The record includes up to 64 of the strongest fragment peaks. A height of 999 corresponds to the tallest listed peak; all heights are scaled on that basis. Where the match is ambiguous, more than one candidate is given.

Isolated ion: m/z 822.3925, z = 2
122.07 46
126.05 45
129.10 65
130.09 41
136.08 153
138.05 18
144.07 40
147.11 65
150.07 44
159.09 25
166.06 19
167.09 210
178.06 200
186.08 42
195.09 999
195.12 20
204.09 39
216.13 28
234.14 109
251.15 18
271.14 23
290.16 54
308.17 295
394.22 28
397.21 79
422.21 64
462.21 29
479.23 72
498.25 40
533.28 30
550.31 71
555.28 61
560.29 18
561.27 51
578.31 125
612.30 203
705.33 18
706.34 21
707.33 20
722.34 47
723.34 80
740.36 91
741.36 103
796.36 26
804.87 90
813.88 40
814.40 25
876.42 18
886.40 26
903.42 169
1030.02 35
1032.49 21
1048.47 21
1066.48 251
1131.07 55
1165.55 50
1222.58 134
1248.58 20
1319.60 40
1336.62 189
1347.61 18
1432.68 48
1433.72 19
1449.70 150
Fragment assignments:
| m/z | ion |
|---|---|
| 129.10 | y1-H2O |
| 130.09 | y1-NH3 |
| 136.08 | immonium Y |
| 147.11 | y1 |
| 167.09 | a2 |
| 195.09 | b2 |
| 216.13 | y2-H2O |
| 234.14 | y2 |
| 251.15 | internal-HL |
| 271.14 | internal-NGV |
| 290.16 | b3-H2O |
| 308.17 | b3 |
| 394.22 | a4 |
| 397.21 | y3 |
| 422.21 | b4 |
| 462.21 | b5-NH3 |
| 479.23 | b5 |
| 498.25 | y4 |
| 550.31 | a6 |
| 555.28 | y5 |
| 560.29 | b6-H2O |
| 561.27 | b6-NH3 |
| 578.31 | b6 |
| 612.30 | y6 |
| 722.34 | y7-H2O |
| 723.34 | y7-NH3 |
| 740.36 | y7 |
| 741.36 | b7 |
| 813.88 | precursor-NH3++ |
| 903.42 | y8 |
| 1032.49 | b9 |
| 1048.47 | y9-H2O |
| 1066.48 | y9 |
| 1165.55 | y10 |
| 1222.58 | y11 |
| 1319.60 | y12-NH3 |
| 1336.62 | y12 |
| 1432.68 | y13-NH3 |
| 1449.70 | y13 |
Call: GHLNGVYYQGGTYSK
Probability: 0.99
Other contenders: none
Modified residues: none
Formula: C74H106N20O23
Mass error: -2.1 ppm
Intensity explained: 82%
Bonds covered: 13 of 14
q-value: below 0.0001
Residues the ladder does not order: G1-H2

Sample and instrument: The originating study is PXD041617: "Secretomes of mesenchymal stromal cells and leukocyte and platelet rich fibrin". organism=Homo sapiens. Experimental condition: material: L-PRF conditioned medium; extract: conditioned medium, 3 kDa ultrafiltration. Proteins were subjected to digestion with trypsin. Acquisition: HCD on LTQ Orbitrap Elite.